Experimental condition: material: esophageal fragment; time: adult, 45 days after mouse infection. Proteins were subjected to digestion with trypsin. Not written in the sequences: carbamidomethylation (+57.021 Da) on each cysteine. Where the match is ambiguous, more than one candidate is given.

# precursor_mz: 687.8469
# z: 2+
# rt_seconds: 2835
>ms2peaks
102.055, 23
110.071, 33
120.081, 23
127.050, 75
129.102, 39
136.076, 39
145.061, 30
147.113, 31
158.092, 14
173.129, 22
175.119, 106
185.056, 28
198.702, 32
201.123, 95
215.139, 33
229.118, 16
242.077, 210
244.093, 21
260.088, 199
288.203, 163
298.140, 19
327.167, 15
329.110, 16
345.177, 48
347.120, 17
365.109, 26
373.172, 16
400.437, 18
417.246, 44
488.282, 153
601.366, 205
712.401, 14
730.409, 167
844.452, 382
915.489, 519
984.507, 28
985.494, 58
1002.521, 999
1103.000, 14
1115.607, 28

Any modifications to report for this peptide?
No, nothing to report.

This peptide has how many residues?
A total of 13 residues.

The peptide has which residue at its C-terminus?
Arginine, R.

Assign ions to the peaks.
175.12,y1
288.20,y2
417.25,y3
488.28,y4
601.37,y5
730.41,y6
844.45,y7
915.49,y8
1002.52,y9
1115.61,y10
145.06,b2
260.09,b3
373.17,b4
158.09,y1-NH3
712.40,y6-H2O
984.51,y9-H2O
985.49,y9-NH3
127.05,b2-H2O
242.08,b3-H2O
345.18,a4
173.13,int. LS-CO
201.12,int. LS
229.12,int. DL
244.09,int. NE
102.06,E immonium

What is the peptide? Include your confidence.
* GSDLSANEIAELR: 99%